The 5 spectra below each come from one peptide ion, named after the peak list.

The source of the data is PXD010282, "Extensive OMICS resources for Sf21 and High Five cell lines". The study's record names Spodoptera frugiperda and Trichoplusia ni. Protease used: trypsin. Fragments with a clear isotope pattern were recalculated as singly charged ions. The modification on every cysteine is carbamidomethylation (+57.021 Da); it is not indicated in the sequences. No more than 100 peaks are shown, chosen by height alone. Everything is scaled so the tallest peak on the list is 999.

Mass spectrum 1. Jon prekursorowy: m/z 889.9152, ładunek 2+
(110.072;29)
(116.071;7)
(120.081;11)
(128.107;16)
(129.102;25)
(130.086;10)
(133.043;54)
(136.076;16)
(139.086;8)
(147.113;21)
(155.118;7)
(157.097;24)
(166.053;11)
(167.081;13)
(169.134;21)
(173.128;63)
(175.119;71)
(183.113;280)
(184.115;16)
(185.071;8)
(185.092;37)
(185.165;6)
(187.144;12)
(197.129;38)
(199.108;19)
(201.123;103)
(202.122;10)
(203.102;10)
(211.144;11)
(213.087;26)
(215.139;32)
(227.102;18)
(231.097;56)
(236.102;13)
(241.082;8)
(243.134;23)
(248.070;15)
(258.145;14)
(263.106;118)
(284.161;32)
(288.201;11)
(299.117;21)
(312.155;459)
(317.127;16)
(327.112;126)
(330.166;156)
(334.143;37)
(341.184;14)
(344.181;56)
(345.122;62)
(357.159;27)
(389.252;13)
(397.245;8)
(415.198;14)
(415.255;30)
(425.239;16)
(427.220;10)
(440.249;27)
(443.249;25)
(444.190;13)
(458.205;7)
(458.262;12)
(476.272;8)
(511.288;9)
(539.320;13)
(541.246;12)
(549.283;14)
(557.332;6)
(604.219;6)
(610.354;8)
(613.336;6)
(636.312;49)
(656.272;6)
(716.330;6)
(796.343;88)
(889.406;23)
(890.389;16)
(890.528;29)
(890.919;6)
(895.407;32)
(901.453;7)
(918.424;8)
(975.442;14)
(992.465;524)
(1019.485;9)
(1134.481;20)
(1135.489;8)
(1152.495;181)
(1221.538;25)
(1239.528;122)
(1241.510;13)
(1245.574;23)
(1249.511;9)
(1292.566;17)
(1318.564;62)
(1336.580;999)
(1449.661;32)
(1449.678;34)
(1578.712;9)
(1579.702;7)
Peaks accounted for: 1336.580 is y_11; 992.465 is y_8; 312.155 is b_3-H2O; 183.113 is b_2-H2O; 1152.495 is y_9; 330.166 is b_3; 327.112 is internal PSC-H2O; 1239.528 is y_10; 201.123 is b_2; 796.343 is y_6; 175.119 is y_1; 173.128 is a_2; 345.122 is internal PSC; 1318.564 is y_11-H2O; 231.097 is internal TE; 344.181 is internal TEL; 133.043 is imm(C(cam)); 636.312 is y_5; 197.129 is internal PV; 185.092 is internal PS; 215.139 is internal TI; 1449.661 is y_12; 895.407 is y_7; 415.255 is a_4; 357.159 is internal CPV; 213.087 is internal TE-H2O; 443.249 is b_4; 157.097 is internal PS-CO; 243.134 is internal EL; 169.134 is internal PV-CO; 1134.481 is y_9-H2O; 184.115 is b_2-H2O isotope; 425.239 is b_4-H2O; 248.070 is internal SC; 975.442 is y_8-NH3; 549.283 is y_4; 167.081 is internal PS-H2O; 389.252 is y_3; 444.190 is internal SCPV; 187.144 is internal TI-CO; 541.246 is internal PSCPV; 288.201 is y_2; 211.144 is internal LP; 203.102 is internal TE-CO; 427.220 is internal ELPS; 1578.712 is y_13; 1135.489 is y_9-H2O isotope; 1579.702 is y_13 isotope; 458.205 is internal LPSC; 716.330 is y_12-H2O^2; 604.219 is internal PVCSC
Top candidate: VTELPSCPVCSCTIR - 99%

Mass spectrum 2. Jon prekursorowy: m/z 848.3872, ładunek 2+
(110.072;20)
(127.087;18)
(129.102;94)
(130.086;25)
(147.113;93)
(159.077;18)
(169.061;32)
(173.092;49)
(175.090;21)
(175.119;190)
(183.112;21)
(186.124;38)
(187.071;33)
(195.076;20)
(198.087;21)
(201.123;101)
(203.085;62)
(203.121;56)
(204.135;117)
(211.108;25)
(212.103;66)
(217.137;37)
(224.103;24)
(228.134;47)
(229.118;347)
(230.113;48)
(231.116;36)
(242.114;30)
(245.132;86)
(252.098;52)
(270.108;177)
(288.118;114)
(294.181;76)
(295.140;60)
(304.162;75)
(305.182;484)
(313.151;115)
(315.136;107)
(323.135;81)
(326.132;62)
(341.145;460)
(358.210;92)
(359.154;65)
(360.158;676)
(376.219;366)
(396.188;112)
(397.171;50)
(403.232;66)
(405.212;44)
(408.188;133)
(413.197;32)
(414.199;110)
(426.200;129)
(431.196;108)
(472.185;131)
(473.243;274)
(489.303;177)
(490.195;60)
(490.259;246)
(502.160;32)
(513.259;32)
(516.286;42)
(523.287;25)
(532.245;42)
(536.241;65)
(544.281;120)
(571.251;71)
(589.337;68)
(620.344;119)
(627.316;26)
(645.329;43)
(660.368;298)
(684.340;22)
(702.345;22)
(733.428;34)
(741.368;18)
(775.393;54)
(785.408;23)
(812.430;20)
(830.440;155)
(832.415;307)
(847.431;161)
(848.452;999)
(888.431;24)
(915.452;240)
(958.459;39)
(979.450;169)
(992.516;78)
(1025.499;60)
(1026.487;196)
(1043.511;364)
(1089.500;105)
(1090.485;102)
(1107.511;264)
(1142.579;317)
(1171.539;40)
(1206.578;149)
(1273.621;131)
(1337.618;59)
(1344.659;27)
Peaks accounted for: 341.145 is b_4-H2O; 1043.511 is y_10-CH4SO; 1142.579 is y_11-CH4SO; 832.415 is y_8; 660.368 is y_6; 1107.511 is y_10; 490.259 is y_4; 915.452 is y_9-CH4SO; 175.119 is y_1; 270.108 is b_3-H2O; 979.450 is y_9; 1206.578 is y_11; 1273.621 is y_12-CH4SO; 472.185 is b_5-H2O; 288.118 is b_3; 1089.500 is y_10-H2O; 1090.485 is y_10-NH3; 304.162 is y_2; 571.251 is b_6-H2O; 212.103 is internal GTA-H2O; 403.232 is y_3; 359.154 is b_4; 490.195 is b_5; 1337.618 is y_12; 775.393 is y_7; 230.113 is internal GTA; 187.071 is b_2; 169.061 is b_2-H2O; 1344.659 is y_13-CH4SO; 159.077 is a_2
Top candidate: EGTAMVQM[+15.9949]GDAVSVER - 99%

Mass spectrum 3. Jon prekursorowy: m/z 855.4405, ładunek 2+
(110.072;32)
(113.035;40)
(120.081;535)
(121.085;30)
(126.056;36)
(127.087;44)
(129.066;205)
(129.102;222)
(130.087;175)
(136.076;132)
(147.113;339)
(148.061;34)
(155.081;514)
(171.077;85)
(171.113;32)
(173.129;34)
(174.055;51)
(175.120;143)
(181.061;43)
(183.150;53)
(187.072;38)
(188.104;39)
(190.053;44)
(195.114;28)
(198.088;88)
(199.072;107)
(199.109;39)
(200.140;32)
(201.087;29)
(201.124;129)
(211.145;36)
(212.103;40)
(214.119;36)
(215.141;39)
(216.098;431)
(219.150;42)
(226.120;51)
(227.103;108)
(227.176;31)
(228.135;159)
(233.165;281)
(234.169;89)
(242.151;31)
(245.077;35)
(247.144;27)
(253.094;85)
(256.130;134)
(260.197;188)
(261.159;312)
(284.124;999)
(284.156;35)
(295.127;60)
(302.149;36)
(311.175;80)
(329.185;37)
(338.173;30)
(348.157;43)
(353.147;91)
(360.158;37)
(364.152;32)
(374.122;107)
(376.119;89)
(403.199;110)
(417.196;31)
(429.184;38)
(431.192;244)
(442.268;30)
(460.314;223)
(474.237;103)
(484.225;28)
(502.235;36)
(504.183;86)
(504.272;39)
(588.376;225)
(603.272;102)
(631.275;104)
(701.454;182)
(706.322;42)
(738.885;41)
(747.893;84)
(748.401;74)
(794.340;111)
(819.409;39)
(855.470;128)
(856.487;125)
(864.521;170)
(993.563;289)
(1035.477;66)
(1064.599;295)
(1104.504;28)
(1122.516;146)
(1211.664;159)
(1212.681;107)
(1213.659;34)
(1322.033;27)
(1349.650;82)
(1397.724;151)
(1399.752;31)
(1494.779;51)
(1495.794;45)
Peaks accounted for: 284.124 is internal PGE; 120.081 is imm(F); 216.098 is b_2; 147.113 is y_1; 1064.599 is y_9; 993.563 is y_8; 431.192 is internal PGEF; 588.376 is y_5; 460.314 is y_4; 129.102 is y_1-H2O; 260.197 is y_2; 701.454 is y_6; 130.087 is y_1-NH3; 864.521 is y_7; 1211.664 is y_10; 1397.724 is y_12; 1122.516 is b_10; 136.076 is imm(Y); 199.072 is b_2-NH3; 631.275 is internal PGEFAE; 353.147 is b_4-NH3; 198.088 is b_2-H2O; 747.893 is y_13^2; 748.401 is y_13^2 isotope; 1494.779 is y_13; 1495.794 is y_13 isotope; 348.157 is internal EFA; 738.885 is y_13-H2O^2; 188.104 is a_2; 329.185 is internal IQS; 364.152 is internal AEY; 442.268 is internal IQSI; 121.085 is imm(F) isotope; 1104.504 is b_10-H2O
Top candidate: TNPGEFAEYIQSILK - 99%

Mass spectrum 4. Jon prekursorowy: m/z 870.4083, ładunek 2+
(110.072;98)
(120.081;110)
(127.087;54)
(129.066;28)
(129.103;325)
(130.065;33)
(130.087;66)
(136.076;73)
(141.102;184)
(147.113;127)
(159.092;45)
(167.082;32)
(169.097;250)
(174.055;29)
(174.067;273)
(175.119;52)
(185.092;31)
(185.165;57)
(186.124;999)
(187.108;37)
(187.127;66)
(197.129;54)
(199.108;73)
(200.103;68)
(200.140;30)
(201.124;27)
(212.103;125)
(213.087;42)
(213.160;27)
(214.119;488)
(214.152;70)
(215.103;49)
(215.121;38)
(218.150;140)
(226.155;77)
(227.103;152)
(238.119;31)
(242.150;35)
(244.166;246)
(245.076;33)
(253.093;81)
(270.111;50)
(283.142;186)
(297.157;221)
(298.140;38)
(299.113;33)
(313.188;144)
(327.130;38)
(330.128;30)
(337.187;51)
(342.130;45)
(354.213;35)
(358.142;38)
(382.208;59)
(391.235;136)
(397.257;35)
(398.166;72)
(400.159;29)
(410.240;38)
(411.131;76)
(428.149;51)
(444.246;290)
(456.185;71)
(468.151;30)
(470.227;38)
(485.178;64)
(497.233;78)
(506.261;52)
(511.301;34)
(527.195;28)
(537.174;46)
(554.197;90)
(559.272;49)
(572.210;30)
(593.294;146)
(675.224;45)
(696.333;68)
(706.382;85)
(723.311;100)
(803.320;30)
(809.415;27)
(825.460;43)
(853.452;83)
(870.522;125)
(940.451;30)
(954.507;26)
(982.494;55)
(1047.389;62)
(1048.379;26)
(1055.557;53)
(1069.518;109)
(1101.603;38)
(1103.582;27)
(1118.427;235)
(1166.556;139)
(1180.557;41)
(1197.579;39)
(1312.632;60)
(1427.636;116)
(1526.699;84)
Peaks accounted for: 186.124 is a_2; 214.119 is b_2; 129.103 is y_1-H2O; 244.166 is y_2; 593.294 is y_5; 313.188 is b_3; 391.235 is y_3; 147.113 is y_1; 1427.636 is y_12; 120.081 is imm(F); 1069.518 is y_9; 706.382 is y_6; 1526.699 is y_13; 853.452 is y_7; 226.155 is y_2-H2O; 130.087 is y_1-NH3; 187.127 is a_2 isotope; 982.494 is y_8; 506.261 is y_4; 1180.557 is y_10-NH3; 1197.579 is y_10; 215.121 is b_2 isotope; 330.128 is internal VDD
Top candidate: NVVDDQSEFLSDFPK - 99%

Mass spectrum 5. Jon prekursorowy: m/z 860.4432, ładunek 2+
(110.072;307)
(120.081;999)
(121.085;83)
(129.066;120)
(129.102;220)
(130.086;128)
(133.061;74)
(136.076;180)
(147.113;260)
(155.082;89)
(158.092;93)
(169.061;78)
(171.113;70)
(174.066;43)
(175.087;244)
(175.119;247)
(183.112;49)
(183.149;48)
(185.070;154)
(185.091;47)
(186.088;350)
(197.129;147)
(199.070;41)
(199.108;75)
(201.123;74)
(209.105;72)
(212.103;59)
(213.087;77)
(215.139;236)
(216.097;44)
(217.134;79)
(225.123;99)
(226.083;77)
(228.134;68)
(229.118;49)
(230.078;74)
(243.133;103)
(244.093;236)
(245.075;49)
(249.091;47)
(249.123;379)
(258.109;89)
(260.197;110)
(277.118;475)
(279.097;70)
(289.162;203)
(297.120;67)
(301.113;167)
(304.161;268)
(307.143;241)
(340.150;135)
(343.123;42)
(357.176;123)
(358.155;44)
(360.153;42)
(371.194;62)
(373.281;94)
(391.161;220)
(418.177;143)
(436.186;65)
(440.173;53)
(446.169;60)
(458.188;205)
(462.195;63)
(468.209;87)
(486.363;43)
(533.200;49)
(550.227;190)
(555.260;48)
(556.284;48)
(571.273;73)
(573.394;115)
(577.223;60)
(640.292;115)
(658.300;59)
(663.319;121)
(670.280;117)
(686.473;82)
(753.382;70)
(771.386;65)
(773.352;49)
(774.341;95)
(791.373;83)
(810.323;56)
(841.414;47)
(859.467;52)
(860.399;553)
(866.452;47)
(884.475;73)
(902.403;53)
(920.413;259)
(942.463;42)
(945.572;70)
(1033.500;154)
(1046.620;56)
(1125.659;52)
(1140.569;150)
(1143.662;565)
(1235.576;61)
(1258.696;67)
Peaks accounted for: 120.081 is imm(F); 1143.662 is y_11; 277.118 is b_2; 249.123 is a_2; 147.113 is y_1; 391.161 is b_3; 129.102 is y_1-H2O; 458.188 is internal PTGSD; 301.113 is internal NAD; 130.086 is y_1-NH3; 573.394 is y_5; 260.197 is y_2; 373.281 is y_3; 121.085 is imm(F) isotope; 686.473 is y_6; 571.273 is internal PTGSDI; 945.572 is y_9; 1258.696 is y_12; 462.195 is b_4; 577.223 is b_5; 1046.620 is y_10; 1125.659 is y_11-H2O; 486.363 is y_4
Top candidate: FENADPTGSDISIILK - 99%